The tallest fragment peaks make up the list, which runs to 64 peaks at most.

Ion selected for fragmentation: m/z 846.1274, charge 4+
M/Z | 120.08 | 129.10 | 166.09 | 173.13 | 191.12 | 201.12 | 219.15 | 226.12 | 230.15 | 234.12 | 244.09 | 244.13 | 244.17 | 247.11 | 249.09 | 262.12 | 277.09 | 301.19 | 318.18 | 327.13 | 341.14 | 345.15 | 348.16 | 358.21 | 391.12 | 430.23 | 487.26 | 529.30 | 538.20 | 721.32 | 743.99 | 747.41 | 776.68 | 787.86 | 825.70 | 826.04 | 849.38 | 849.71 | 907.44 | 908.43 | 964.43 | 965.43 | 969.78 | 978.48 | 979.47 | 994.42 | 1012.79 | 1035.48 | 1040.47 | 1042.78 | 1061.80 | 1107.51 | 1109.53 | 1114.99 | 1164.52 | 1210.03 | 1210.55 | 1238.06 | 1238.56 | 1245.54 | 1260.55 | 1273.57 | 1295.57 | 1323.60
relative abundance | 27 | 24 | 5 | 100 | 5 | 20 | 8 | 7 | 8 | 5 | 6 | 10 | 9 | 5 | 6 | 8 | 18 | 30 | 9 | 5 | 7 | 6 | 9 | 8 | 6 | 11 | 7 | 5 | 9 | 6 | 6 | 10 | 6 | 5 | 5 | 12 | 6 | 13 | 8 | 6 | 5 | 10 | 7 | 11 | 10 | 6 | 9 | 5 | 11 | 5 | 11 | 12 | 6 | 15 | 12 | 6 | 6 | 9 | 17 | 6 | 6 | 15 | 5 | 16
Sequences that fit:
1. TVM(+15.99)ENFVAFVDKC(+57.02)C(+57.02)AADD(+57.02)KEAC(+57.02)FAVEGPK, very weak
2. TVM(+15.99)ENFVAFVDKC(+57.02)C(+57.02)AAD(+57.02)DKEAC(+57.02)FAVEGPK, very weak
3. TVM(+15.99)ENFVAFVD(+57.02)KC(+57.02)C(+57.02)AADDKEAC(+57.02)FAVEGPK, very weak
The site of the modification is ambiguous.
Observed mass: 3380.480 Da
Assignments (first sequence): 120.08 is immonium F, 129.10 is y(1)-H2O, 173.13 is a(2), 201.12 is b(2), 244.17 is y(2), 301.19 is y(3), 318.18 is int(FVA), 348.16 is b(3), 430.23 is y(4), 529.30 is y(5), 538.20 is int(M(+15.99)ENF), 747.41 is y(7), 825.70 is b(21)+++, 826.04 is b(21)+++ isotope, 907.44 is y(8), 908.43 is b(8), 978.48 is y(9), 1107.51 is y(10), 1238.06 is b(21)++, 1238.56 is b(21)++ isotope

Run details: The material is from Mus musculus. Experimental condition: material: keratinocytes; genotype: Cre-inducible TurboID-MAP3K1 transgenic. Proteins were proteolysed with trypsin. Instrument: Orbitrap Eclipse, HCD.